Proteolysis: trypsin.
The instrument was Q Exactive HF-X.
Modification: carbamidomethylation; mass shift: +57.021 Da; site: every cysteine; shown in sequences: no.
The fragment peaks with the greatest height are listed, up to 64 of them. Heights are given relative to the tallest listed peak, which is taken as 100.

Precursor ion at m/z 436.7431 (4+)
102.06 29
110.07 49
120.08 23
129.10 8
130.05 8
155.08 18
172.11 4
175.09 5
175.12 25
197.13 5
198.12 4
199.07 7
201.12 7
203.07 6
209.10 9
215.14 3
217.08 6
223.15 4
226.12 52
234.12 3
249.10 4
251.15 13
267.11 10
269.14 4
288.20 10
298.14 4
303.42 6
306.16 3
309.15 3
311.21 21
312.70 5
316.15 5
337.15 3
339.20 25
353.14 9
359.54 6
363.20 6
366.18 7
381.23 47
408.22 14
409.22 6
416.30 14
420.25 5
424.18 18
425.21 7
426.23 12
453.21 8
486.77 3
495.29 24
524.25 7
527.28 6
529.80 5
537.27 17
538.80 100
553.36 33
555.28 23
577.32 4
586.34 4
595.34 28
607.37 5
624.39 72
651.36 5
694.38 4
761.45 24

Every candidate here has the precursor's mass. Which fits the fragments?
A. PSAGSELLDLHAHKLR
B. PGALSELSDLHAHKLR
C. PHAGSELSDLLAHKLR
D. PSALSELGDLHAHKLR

Best fit: B
The number of matched b and y ions is 9 for A, 17 for B, 7 for C and 9 for D.

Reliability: confident
Peak identities:
y1	175.12
y2	288.20
y3	416.30
y4	553.36
y5	624.39
y5^2	312.70
y6	761.45
y6^2	381.23
y8^2	495.29
y9^2	538.80
y9^3	359.54
y10^2	595.34
b2	155.08
b3	226.12
b4	339.20
b5	426.23
b6	555.28
y5-NH3	607.37
y8-NH3^2	486.77
y9-H2O^2	529.80
y10-H2O^2	586.34
y12-H2O^2	694.38
b5-H2O	408.22
b6-H2O	537.27
a3	198.12
a4	311.21
a6	527.28
int SE-H2O	199.07
int LS	201.12
int SD	203.07
int HA	209.10
int SE	217.08
int LH-CO	223.15
int LH	251.15
int LSD-H2O	298.14
int LSD	316.15
int DLH	366.18
int SDLH	453.21
imm(E)	102.06
imm(H)	110.07